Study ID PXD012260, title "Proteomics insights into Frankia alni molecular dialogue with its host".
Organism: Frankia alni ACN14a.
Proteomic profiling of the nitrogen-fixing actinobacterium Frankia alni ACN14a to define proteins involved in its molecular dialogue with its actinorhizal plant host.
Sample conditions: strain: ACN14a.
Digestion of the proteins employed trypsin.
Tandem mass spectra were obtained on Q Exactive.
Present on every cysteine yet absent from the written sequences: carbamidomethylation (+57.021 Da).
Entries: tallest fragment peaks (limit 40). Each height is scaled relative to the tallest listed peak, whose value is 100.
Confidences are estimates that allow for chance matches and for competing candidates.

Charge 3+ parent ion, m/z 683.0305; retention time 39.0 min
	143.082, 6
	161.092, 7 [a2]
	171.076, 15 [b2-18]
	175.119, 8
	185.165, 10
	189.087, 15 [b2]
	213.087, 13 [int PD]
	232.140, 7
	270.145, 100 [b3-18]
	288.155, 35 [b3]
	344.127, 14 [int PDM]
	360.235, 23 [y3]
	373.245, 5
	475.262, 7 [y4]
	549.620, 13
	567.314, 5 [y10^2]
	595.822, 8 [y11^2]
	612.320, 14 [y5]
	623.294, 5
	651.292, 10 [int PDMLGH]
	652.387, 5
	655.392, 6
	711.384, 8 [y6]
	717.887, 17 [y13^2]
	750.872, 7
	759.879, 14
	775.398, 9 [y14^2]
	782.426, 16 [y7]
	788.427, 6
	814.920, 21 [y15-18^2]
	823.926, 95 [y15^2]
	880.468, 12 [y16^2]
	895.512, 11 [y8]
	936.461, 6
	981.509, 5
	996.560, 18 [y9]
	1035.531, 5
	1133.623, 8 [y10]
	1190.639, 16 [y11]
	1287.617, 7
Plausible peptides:
1. STVIPDMLGHTIAVHDGRK [0.99]
Modifications: none | Elemental formula: C88H147N27O27S | Bonds covered: 14 of 18 | From protein: Small ribosomal subunit protein uS19 (rpsS, Q0RRR7) | Taxon: Frankia alni | Precursor neutral mass: 2046.070 Da